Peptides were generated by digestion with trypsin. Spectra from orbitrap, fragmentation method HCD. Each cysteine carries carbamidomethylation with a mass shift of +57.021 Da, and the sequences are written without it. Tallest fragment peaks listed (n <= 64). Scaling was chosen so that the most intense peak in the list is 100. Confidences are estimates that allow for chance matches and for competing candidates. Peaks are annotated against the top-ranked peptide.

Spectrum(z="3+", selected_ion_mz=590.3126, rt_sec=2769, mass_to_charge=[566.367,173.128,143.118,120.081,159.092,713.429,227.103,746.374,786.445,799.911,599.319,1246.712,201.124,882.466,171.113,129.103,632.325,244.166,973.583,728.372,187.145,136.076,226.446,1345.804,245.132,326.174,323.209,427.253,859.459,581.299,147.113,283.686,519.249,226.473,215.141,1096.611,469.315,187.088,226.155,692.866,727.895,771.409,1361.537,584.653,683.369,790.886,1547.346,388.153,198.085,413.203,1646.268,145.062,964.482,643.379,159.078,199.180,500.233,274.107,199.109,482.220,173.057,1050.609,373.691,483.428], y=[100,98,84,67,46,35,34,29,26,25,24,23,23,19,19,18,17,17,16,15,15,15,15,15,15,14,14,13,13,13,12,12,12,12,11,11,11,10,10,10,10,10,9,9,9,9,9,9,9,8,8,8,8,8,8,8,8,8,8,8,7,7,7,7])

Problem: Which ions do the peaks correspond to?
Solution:
129.103 → y1-H2O+
143.118 → a2+
147.113 → y1+
159.092 → imm. W
171.113 → b2+
519.249 → y5+
599.319 → y11++
632.325 → y6+
683.369 → y12-H2O++
727.895 → y13++
728.372 → y7-NH3+
771.409 → y14++
799.911 → y15++
882.466 → y8+
1096.611 → y10+

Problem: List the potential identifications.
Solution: GLGSAWTTLHLLGEGEK
Assignment confidence: very high, 99%